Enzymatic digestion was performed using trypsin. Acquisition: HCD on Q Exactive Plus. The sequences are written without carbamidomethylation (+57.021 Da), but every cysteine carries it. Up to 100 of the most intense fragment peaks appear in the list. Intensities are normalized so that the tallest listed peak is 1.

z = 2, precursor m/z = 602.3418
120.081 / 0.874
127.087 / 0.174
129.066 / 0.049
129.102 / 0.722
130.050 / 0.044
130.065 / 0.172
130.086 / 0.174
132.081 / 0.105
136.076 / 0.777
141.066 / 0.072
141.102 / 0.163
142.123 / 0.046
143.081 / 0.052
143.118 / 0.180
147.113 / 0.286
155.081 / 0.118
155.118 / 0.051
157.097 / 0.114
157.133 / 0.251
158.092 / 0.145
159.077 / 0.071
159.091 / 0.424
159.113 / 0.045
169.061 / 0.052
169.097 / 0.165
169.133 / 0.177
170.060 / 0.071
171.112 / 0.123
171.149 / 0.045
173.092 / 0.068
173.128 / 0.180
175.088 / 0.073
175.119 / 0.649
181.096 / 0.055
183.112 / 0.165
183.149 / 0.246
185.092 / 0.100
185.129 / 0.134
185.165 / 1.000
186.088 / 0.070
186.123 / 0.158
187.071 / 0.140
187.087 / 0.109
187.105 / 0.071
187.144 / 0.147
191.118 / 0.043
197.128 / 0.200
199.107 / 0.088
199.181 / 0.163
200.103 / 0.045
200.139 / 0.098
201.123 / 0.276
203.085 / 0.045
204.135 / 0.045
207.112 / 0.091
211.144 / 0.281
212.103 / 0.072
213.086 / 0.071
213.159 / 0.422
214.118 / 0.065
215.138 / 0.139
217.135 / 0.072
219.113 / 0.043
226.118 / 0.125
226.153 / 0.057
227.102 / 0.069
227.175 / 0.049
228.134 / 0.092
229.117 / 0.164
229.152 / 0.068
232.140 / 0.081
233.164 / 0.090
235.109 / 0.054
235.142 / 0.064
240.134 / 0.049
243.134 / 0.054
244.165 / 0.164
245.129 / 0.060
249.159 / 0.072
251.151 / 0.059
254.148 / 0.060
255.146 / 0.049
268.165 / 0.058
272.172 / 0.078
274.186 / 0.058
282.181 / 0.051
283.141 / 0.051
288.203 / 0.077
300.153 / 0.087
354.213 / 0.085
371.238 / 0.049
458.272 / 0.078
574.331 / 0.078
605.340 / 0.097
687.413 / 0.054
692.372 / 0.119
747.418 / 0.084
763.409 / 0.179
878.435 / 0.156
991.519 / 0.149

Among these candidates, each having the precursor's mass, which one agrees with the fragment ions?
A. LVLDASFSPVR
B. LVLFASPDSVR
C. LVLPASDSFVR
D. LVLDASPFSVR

(A)
In terms of matched b and y ions, the counts are 10 for A, 5 for B, 5 for C and 8 for D.

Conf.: 99%
Fragment assignments:
ion	m/z
a2+	185.165
F immonium	120.081
y1+	175.119
b2+	213.159
y7+	763.409
y8+	878.435
y9+	991.519
y1-NH3+	158.092
y6+	692.372
y5+	605.340
int. LDA	300.153
y3-NH3+	354.213
y4+	458.272
y2+	274.186
y3+	371.238